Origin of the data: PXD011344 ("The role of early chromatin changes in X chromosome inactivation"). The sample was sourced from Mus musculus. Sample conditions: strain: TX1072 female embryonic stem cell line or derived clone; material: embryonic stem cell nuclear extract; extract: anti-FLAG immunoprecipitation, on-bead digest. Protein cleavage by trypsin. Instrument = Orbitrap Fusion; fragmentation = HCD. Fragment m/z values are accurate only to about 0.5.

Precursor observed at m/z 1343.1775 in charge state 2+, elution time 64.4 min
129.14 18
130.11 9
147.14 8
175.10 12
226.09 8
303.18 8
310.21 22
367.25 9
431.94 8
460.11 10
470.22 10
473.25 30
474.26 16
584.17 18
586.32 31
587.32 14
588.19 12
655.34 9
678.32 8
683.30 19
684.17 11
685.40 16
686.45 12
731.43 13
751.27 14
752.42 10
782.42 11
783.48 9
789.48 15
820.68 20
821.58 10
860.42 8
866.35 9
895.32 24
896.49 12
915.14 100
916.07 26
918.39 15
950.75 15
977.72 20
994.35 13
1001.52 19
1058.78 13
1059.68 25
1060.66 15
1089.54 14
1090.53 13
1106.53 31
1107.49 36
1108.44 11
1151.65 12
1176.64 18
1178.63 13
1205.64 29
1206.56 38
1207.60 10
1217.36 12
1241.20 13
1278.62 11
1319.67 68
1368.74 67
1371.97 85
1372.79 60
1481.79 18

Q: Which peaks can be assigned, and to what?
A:
mz,ion
129.14,y_1-H2O+
147.14,y_1+
303.18,a_3+
310.21,y_2+
460.11,b_4+
473.25,y_3+
586.32,y_4+
587.32,y_4+ M+1
685.40,y_5+
751.27,b_6+
1089.54,b_9-NH3+
1106.53,b_9+
1107.49,b_19++
1205.64,b_10+

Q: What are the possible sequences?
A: NSEEQYNKIVIPNEENVVIYYK
Confidence: 0.99

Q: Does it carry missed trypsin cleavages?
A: It contains 1, located after K8.

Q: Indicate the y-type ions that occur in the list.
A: y1, y2, y3, y4 and y5.